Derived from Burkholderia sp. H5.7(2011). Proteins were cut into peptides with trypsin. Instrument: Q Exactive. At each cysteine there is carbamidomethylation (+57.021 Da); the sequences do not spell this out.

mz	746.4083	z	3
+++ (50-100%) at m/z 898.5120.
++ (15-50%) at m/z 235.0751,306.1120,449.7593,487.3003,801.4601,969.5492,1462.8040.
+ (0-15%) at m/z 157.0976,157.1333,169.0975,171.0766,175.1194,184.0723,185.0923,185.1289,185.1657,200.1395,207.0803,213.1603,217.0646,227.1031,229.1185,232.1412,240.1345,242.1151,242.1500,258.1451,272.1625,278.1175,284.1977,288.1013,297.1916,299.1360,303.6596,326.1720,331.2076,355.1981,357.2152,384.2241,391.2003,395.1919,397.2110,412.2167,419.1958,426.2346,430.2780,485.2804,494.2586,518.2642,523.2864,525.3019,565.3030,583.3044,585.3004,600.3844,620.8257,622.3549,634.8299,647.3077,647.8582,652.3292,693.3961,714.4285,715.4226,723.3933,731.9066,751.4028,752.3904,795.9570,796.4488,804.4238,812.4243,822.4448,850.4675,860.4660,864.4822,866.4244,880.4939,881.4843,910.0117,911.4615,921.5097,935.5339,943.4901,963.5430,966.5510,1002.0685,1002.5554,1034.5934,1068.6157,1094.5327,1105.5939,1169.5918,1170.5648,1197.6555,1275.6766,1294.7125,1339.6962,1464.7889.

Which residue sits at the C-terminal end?
R, that is, arginine.

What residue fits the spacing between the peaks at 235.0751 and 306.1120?
The observed gap, 71.0369, agrees with the residue mass of alanine (A), 71.0371.

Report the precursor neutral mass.
2236.203 Da, i.e. (m/z − 1.00728) × 3.

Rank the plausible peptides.
M[Oxidation]SAIVEKPAPEVAPSNLGVVGR (prob. 0.99)

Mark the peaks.
* 175.12 = y(1)
* 232.14 = y(2)
* 331.21 = y(3)
* 430.28 = y(4)
* 487.30 = y(5)
* 600.38 = y(6)
* 714.43 = y(7)
* 801.46 = y(8)
* 898.51 = y(9)
* 449.76 = y(9)^2
* 969.55 = y(10)
* 485.28 = y(10)^2
* 1068.62 = y(11)
* 1197.66 = y(12)
* 1294.71 = y(13)
* 647.86 = y(13)^2
* 1462.80 = y(15)
* 731.91 = y(15)^2
* 795.96 = y(16)^2
* 860.47 = y(17)^2
* 910.01 = y(18)^2
* 966.55 = y(19)^2
* 1002.07 = y(20)^2
* 235.08 = b(2)
* 306.11 = b(3)
* 419.20 = b(4)
* 518.26 = b(5)
* 647.31 = b(6)
* 943.49 = b(9)
* 1169.59 = b(11)
* 585.30 = b(11)^2
* 634.83 = b(12)^2
* 1339.70 = b(13)
* 880.49 = y(9)-H2O
* 881.48 = y(9)-NH3
* 723.39 = y(15)-NH3^2
* 171.08 = b(2)-CH4SO
* 217.06 = b(2)-H2O
* 242.12 = b(3)-CH4SO
* 288.10 = b(3)-H2O
* 355.20 = b(4)-CH4SO
* 1105.59 = b(11)-CH4SO
* 207.08 = a(2)
* 278.12 = a(3)
* 391.20 = a(4)
* 157.10 = int(GV)
* 157.13 = int(AI-CO)
* 169.10 = int(PA)
* 185.09 = int(PS)
* 185.13 = int(AI)
* 185.17 = int(IV-CO)
* 213.16 = int(IV)
* 227.10 = int(PE)
* 229.12 = int(VE)
* 240.13 = int(EK-H2O)
* 258.15 = int(EK)
* 272.16 = int(SAI)
* 284.20 = int(AIV)
* 297.19 = int(KPA)
* 299.14 = int(PSN)
* 326.17 = int(PEV)
* 357.22 = int(VEK)
* 384.22 = int(NLGV)
* 395.19 = int(PAPE)
* 397.21 = int(APEV)
* 412.22 = int(PSNL)
* 426.23 = int(EKPA)
* 494.26 = int(PAPEV)
* 565.30 = int(PAPEVA)

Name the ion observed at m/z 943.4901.
m/z 943.4901, ion b(9), the first 9 residues (MSAIVEKPA), charge 1+.